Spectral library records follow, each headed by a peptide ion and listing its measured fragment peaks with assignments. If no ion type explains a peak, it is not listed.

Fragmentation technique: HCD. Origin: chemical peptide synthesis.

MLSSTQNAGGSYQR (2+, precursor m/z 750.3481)
175.117 20 "y1" / 217.136 100 "a2" / 245.131 38 "b2" / 667.314 55 "y6" / 738.353 31 "y7" / 852.386 54 "y8" / 980.455 33 "y9" / 1081.507 21 "y10" / 1255.563 66 "y12"
Reliability: 99%

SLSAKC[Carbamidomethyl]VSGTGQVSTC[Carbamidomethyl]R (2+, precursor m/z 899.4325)
175.119 14 "y1" / 201.123 22 "b2" / 341.182 26 "b4-18" / 386.205 14 "int TGQV" / 523.229 35 "y4" / 647.318 33 "b6" / 720.339 33 "y13(2+)" / 746.386 48 "b7" / 755.858 30 "y14(2+)" / 799.377 52 "y15(2+)"
807.381 39 "y7" / 890.919 44 "parent-17(2+)" / 965.447 39 "y9" / 1052.478 88 "y10" / 1151.551 36 "y11" / 1275.637 27 "b13" / 1311.571 100 "y12" / 1510.721 19 "y14"
Reliability: 99%

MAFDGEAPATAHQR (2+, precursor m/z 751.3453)
120.080 7 "imm F" / 175.118 13 "y1" / 203.084 15 "b2" / 650.305 25 "y12(2+)" / 685.823 19 "y13(2+)" / 780.411 100 "y7" / 851.447 37 "y8" / 1037.511 26 "y10" / 1152.541 28 "y11"
Reliability: 99%

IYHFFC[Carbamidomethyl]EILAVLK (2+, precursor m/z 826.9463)
110.071 18 "imm H" / 129.102 7 "y1-18" / 130.086 3 "y1-17" / 136.076 4 "imm Y" / 147.112 13 "y1" / 249.159 10 "a2" / 257.138 5 "int HF-28" / 260.196 28 "y2" / 277.155 4 "b2" / 285.135 9 "int HF"
301.129 8 "int YH" / 359.265 7 "y3" / 396.203 3 "b3-18" / 414.212 56 "b3" / 430.303 9 "y4" / 448.196 2 "int YHF" / 533.284 6 "a4" / 543.388 5 "y5" / 555.758 6 "b8(2+)" / 561.279 13 "b4"
612.299 8 "b9(2+)" / 647.818 5 "b10(2+)" / 648.318 7 "b10(2+) iso1" / 656.468 4 "y6" / 679.868 2 "y11-18(2+)" / 680.359 4 "y11-17(2+)" / 688.871 100 "y11(2+)" / 708.348 7 "b5" / 770.403 18 "y12(2+)" / 785.513 4 "y7"
817.935 2 "parent-18(2+)" / 945.539 13 "y8" / 997.421 7 "b7" / 1092.611 40 "y9" / 1110.507 12 "b8" / 1223.601 9 "b9" / 1239.676 45 "y10" / 1294.630 14 "b10" / 1376.728 10 "y11" / 1393.685 10 "b11"
1394.688 11 "b11 iso1"
Reliability: 99%

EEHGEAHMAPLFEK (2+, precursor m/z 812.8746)
110.071 5 "imm H" / 129.102 6 "y1-18" / 147.112 10 "y1" / 258.145 8 "y2-18" / 276.154 5 "y2" / 396.149 8 "b3" / 423.222 9 "y3" / 496.696 6 "b9(2+)" / 545.218 6 "b10(2+)" / 601.769 7 "b11(2+)"
633.359 26 "y5" / 635.251 6 "b6-18" / 675.300 8 "b12(2+)" / 683.832 55 "y12(2+)" / 704.392 14 "y6" / 730.806 5 "b13-18(2+)" / 739.821 11 "b13(2+)" / 748.357 8 "y13(2+)" / 772.299 6 "b7-18" / 790.305 7 "b7"
803.869 100 "parent-18(2+)" / 835.437 9 "y7" / 921.359 7 "b8" / 972.494 14 "y8" / 974.385 7 "b9-18" / 992.398 22 "b9" / 1043.520 11 "y9" / 1229.591 24 "y11" / 1349.601 6 "b12"
Reliability: 99%